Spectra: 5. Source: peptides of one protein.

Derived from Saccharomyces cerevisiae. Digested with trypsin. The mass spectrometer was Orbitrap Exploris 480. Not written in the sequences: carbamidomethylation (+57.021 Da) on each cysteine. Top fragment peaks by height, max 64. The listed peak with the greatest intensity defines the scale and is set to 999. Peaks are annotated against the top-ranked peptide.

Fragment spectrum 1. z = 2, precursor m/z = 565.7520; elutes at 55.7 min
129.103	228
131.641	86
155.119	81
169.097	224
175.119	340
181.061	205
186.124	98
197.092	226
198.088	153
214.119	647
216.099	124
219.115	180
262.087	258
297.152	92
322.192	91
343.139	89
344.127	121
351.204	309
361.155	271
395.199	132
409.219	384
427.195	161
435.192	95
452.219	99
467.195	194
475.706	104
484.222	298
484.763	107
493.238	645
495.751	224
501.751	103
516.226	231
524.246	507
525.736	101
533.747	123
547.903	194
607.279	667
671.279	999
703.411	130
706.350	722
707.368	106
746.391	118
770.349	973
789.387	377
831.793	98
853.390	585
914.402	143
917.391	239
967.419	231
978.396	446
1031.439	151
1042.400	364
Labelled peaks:
y1: 175.119
y2: 322.192
y3: 409.219
y4: 524.246
y5: 671.279
y6: 770.349
y7: 917.391
y8: 1031.439
y8++: 516.226
b2: 214.119
b3: 361.155
y6-CH4SO: 706.350
y7-CH4SO: 853.390
y8-CH4SO++: 484.222
b2-NH3: 197.092
b3-H2O: 343.139
b3-NH3: 344.127
a2: 186.124
Matches:
#1 VNM[Oxidation]VM[Oxidation]DSFR (0.99)

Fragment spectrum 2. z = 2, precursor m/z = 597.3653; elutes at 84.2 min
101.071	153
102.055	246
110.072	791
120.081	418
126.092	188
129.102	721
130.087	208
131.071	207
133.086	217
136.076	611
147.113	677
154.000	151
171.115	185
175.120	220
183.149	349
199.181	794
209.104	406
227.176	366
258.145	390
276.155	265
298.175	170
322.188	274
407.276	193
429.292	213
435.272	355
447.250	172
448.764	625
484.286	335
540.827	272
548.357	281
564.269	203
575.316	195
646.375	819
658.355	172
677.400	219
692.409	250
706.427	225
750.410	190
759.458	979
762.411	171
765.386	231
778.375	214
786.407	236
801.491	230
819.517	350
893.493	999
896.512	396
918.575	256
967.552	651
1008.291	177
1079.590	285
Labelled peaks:
y1: 147.113
y2: 276.155
y6: 646.375
y7: 759.458
y8: 896.512
y8++: 448.764
y9: 967.552
y9++: 484.286
y10++: 540.827
b2: 227.176
b4: 435.272
b5: 548.357
b7: 706.427
b8: 819.517
b9: 918.575
y1-H2O: 129.102
y1-NH3: 130.087
y2-H2O: 258.145
b8-H2O: 801.491
a2: 199.181
a4: 407.276
internal AH: 209.104
internal LAH: 322.188
immonium E: 102.055
immonium H: 110.072
Matches:
#1 LLAHIGTLVEK (0.99)

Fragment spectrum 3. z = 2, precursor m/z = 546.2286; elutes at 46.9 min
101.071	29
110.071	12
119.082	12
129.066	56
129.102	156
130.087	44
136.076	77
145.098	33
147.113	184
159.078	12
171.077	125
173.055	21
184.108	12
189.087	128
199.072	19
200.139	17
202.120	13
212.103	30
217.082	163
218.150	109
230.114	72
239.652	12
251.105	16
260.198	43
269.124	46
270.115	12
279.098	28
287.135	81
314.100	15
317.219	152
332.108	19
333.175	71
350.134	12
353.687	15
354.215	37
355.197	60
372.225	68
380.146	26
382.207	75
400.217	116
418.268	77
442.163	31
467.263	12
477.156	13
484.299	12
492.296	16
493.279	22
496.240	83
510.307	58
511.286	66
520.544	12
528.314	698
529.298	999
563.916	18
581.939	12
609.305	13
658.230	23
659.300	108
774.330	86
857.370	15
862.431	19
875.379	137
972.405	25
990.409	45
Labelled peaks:
y1: 147.113
y2: 218.150
y3: 333.175
y4: 496.240
y5: 659.300
y6: 774.330
y7: 875.379
y8: 990.409
b2: 217.082
y1-H2O: 129.102
y1-NH3: 130.087
y2-H2O: 200.139
y7-H2O: 857.370
b2-H2O: 199.072
a2: 189.087
internal DTD-H2O: 314.100
internal DTD: 332.108
internal YDA: 350.134
internal TDY: 380.146
internal DYY: 442.163
immonium Y: 136.076
Matches:
#1 TDTDYYDAK (0.99)

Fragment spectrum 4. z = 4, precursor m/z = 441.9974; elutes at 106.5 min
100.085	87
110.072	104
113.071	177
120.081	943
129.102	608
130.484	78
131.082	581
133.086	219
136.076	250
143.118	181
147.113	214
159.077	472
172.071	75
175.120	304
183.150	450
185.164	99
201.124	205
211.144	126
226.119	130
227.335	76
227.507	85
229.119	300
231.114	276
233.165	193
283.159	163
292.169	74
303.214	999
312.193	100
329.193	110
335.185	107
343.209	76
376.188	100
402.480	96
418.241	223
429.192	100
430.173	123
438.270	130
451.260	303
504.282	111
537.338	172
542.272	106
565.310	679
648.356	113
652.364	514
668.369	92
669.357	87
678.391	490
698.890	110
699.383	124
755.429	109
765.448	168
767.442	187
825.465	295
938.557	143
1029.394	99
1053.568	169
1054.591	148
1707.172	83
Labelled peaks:
y1: 175.120
y2: 303.214
y3: 418.241
y4: 565.310
y4++: 283.159
y5: 678.391
y6: 825.465
y7: 938.557
y8: 1053.568
y10++: 648.356
y11++: 698.890
y12++: 755.429
y13++++: 402.480
b2: 159.077
a2: 131.082
internal PL-CO: 183.150
internal DL-CO: 201.124
internal PL: 211.144
internal DL: 229.119
internal PLT: 312.193
internal DLF: 376.188
internal KDLF: 504.282
internal PLTNKD: 669.357
immonium F: 120.081
Matches:
#1 ASPLTNKDLFIFDKR (0.99)

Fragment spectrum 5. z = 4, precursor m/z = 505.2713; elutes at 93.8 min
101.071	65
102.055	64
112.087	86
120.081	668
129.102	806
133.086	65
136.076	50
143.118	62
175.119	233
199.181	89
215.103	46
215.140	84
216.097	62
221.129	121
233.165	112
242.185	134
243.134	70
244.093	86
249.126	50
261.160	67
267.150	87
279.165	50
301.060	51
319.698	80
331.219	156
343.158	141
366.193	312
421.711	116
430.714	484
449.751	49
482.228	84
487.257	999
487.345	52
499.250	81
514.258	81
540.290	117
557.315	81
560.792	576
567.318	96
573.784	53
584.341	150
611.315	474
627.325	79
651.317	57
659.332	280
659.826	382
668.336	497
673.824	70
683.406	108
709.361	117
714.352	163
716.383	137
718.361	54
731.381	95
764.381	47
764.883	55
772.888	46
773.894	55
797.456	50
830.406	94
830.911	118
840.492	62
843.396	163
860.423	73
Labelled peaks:
y1: 175.119
y2: 331.219
y4: 557.315
y4++: 279.165
y6: 731.381
y6++: 366.193
y7: 860.423
y7++: 430.714
y8++: 487.257
y9++: 560.792
y10++: 611.315
y11++: 668.336
b2: 242.185
b5: 584.341
b6: 683.406
b7: 797.456
b8++: 449.751
y4-NH3: 540.290
y5-NH3: 627.325
y6-NH3: 714.352
y7-NH3: 843.396
y7-H2O++: 421.711
y11-H2O++: 659.332
y11-NH3++: 659.826
y12-NH3++: 709.361
y13-H2O++: 772.888
y14-H2O++: 830.406
y14-NH3++: 830.911
b5-NH3: 567.318
internal VD: 215.103
internal LE-CO: 215.140
internal NT: 216.097
internal FL-CO: 233.165
internal LE: 243.134
internal DQ: 244.093
internal FL: 261.160
immonium Q: 101.071
immonium E: 102.055
immonium R-NH3: 112.087
immonium F: 120.081
Matches:
#1 IKVDQVNTFLESSPERR (0.99)

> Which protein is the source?
Acyl-coenzyme A oxidase (POX1, P13711).

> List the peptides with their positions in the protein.
IKVDQVNTFLESSPERR (29-45), TDTDYYDAK (63-71), ASPLTNKDLFIFDKR (118-132), VNMVMDSFR (339-347), LLAHIGTLVEK (561-571).

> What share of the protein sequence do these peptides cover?
61 of 748 residues covered (8%).